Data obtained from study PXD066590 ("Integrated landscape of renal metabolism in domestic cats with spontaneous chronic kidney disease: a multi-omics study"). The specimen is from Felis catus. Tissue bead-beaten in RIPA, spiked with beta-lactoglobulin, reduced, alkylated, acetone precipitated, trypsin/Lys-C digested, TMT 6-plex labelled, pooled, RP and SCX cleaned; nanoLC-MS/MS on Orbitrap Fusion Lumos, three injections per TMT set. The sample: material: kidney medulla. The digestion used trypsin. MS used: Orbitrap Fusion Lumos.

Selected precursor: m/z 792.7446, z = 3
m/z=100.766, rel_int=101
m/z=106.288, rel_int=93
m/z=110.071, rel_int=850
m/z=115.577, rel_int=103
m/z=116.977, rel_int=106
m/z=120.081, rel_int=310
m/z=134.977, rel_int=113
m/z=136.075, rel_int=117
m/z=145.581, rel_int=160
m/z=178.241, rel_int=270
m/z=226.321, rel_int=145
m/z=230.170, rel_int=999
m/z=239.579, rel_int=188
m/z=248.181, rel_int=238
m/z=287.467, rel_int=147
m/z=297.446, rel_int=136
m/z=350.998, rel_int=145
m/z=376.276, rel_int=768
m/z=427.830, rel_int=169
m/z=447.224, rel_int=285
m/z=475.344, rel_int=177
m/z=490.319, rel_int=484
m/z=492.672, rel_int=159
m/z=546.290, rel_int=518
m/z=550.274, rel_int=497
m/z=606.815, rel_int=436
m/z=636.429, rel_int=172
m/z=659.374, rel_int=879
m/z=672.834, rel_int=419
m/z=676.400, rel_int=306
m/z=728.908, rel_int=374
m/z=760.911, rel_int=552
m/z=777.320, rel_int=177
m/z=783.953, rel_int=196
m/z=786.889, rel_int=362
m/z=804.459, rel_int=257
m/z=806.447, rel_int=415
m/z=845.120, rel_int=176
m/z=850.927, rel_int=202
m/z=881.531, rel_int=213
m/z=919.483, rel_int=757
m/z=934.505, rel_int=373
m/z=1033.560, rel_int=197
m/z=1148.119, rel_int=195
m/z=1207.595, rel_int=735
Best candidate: (tmt)-GC(cam)VIFQGTDHIDQWNK(tmt)
Assignment confidence: very high, 99%
Modified residues: a TMT 6/10/11-plex tag on the N-terminus, carbamidomethylation on C2 and a TMT 6/10/11-plex tag on K16 | Formula: C100[13C]8H164N26[15N]2O30S | Monoisotopic mass: 2375.2098 Da | Precursor mass error: +0.9 ppm | Bond coverage: 12 of 15 | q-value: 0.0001 | Source protein: Stress-activated protein kinase JNK (MAPK9, A0ABI7YLL8) | Precursor neutral mass: 2375.212 Da
Peak identities:
- 110.071: imm H
- 120.081: imm F
- 230.170: intact tag
- 376.276: y1
- 447.224: b2
- 490.319: y2
- 546.290: b3
- 659.374: b4
- 672.834: b10(2+)
- 676.400: y3
- 786.889: b12(2+)
- 804.459: y4
- 806.447: b5
- 850.927: b13(2+)
- 919.483: y5
- 934.505: b6
- 1207.595: b9